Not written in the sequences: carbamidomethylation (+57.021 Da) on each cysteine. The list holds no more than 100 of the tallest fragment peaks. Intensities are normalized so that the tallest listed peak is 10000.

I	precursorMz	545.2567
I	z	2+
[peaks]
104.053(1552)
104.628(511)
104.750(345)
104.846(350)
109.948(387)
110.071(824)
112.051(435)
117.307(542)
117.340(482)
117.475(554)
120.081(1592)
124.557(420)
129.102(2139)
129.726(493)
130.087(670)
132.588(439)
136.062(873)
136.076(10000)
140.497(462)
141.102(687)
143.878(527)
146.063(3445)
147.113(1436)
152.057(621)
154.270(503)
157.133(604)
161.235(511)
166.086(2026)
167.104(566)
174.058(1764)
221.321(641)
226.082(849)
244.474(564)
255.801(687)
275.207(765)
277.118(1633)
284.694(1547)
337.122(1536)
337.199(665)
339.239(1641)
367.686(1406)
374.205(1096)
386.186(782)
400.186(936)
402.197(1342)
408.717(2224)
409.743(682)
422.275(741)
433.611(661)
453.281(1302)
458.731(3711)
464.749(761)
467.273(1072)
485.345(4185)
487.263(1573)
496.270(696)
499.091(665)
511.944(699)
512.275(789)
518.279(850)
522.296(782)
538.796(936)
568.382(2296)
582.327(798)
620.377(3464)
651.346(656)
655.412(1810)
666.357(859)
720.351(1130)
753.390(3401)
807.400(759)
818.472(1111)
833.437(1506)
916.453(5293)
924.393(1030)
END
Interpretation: [Acetyl]-MYST[Phospho]PLKK [99%]
Theoretical neutral mass: 1088.4977 Da; Measured neutral mass: 1088.499 Da
Assigned peaks:
136.076,imm Y
916.453,y7
485.345,y4
458.731,y7(2+)
146.063,a1
753.390,y6
568.382,y5-H3PO4
129.102,y1-H2O
655.412,y6-H3PO4
174.058,b1
339.239,int. PLK
104.053,imm M
284.694,y5-H3PO4(2+)
337.122,b2
147.113,y1
818.472,y7-H3PO4
666.357,y5
275.207,y2
496.270,precursor-H3PO4(2+)
409.743,y7-H3PO4(2+)
130.087,y1-NH3

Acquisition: Species listed for the study: Saccharomyces cerevisiae and Homo sapiens. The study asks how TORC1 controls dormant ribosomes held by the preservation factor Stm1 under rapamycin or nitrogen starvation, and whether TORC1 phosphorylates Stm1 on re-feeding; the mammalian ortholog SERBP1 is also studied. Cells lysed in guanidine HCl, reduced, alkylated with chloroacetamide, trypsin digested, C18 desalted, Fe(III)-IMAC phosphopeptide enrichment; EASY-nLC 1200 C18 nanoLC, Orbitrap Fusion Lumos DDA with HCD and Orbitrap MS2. Recorded for this sample: extract: phosphopeptides (Fe(III)-IMAC enrichment). The measurements were made on Orbitrap Fusion Lumos.